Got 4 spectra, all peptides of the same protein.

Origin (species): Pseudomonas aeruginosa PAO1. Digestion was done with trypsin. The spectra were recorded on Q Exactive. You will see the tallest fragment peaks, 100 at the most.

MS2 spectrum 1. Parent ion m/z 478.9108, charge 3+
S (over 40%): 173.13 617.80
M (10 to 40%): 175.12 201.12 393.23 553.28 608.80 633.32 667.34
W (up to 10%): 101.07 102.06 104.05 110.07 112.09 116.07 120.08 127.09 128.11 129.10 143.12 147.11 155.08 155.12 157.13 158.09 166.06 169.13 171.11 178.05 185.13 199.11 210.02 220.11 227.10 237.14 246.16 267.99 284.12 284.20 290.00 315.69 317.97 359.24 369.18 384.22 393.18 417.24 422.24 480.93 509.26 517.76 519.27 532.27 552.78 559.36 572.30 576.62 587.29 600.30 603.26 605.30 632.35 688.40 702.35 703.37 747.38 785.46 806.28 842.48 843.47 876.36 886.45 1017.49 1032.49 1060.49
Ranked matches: {"TVEAMRDIC[Carbamidomethyl]IAR": "confident"}
Interpreted peaks:
Imm-E	102.06
Imm-M	104.05
Imm-R-NH3	112.09
internal IA-CO	157.13
y1-NH3	158.09
a2	173.13
y1	175.12
internal IA	185.13
b2	201.12
y2	246.16
y3	359.24
b7-H2O(2+)	393.18
y8(2+)	517.76
y4	519.27
y9(2+)	553.28
y10-H2O(2+)	608.80
y10(2+)	617.80
y5	632.35
y11(2+)	667.34
y6	747.38
y7-NH3	886.45
y8-NH3	1017.49

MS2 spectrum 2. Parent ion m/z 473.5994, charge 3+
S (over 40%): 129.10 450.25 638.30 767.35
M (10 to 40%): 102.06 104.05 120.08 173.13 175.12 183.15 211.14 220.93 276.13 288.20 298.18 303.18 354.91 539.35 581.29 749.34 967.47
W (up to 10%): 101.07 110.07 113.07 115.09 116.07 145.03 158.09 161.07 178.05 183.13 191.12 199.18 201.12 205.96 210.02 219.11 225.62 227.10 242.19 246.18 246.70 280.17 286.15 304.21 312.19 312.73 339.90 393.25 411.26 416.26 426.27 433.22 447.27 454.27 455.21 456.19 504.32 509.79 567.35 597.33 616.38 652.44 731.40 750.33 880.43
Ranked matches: {"IKPISLEGMFQR": "confident"}
Interpreted peaks:
Imm-Q	101.07
Imm-E	102.06
Imm-M	104.05
Imm-F	120.08
y1-NH3	158.09
internal IS-CO	173.13
y1	175.12
internal PI-CO	183.15
internal IS	201.12
internal PI	211.14
y3(2+)	225.62
b2	242.19
internal FQ	276.13
internal PIS-H2O	280.17
y2-NH3	286.15
internal PIS	298.18
y2	303.18
internal PISL	411.26
internal KPIS	426.27
y3-NH3	433.22
y3	450.25
b5	539.35
y4	581.29
y5	638.30
b6	652.44
y6-H2O	749.34
y6	767.35
y7	880.43
y8	967.47

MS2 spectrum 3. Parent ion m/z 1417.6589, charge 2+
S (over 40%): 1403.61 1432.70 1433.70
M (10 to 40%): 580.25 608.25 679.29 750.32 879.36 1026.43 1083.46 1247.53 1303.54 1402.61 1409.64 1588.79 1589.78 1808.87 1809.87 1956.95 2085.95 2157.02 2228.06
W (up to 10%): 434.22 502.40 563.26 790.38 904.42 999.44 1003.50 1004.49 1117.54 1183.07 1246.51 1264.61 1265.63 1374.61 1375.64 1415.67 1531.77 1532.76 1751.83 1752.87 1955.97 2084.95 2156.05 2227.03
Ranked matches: {"[Gln->pyro-Glu]-QMLDHAAEFGYGVPAFNVNNLEQMR": "confident"}
Interpreted peaks:
y3	434.22
y4	563.26
a5	580.25
b5	608.25
b6	679.29
b7	750.32
y6	790.38
b8	879.36
y7	904.42
y8	1003.50
y8+i	1004.49
b9	1026.43
b10	1083.46
y9	1117.54
b11	1246.51
y10	1264.61
b12	1303.54
a13	1374.61
b13	1402.61
b13+i	1403.61
y12-NH3	1415.67
y12	1432.70
y12+i	1433.70
y13	1531.77
y13+i	1532.76
y14	1588.79
y14+i	1589.78
y15	1751.83
y16	1808.87
y16+i	1809.87
y17	1955.97
y18	2084.95
y18+i	2085.95
y19	2156.05
y20	2227.03

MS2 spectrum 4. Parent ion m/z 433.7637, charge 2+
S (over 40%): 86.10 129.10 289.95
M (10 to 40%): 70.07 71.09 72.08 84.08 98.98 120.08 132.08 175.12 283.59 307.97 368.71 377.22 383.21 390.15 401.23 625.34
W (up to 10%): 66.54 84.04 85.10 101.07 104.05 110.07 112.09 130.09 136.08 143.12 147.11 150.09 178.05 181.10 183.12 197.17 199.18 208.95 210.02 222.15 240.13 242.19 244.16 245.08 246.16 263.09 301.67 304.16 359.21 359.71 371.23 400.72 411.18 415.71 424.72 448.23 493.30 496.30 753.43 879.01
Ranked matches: {"IKEIHAR": "confident"}
Interpreted peaks:
Imm-E-H2O	84.04
Imm-K-NH3	84.08
Imm-L/I	86.10
Imm-H	110.07
Imm-R-NH3	112.09
y1	175.12
b2	242.19
y2	246.16
y5-H2O(2+)	304.16
y6-NH3(2+)	368.71
b3	371.23
y6(2+)	377.22
y3	383.21
y4	496.30
y5	625.34
y6	753.43

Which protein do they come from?
Fructose-bisphosphate aldolase (fba, Q9I5Y1).

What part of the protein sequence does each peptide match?
QMLDHAAEFGYGVPAFNVNNLEQMR (8-32), IKEIHAR (217-223), TVEAMRDICIAR (308-319), IKPISLEGMFQR (332-343).

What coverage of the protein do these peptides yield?
56 of 354 residues; coverage 16%.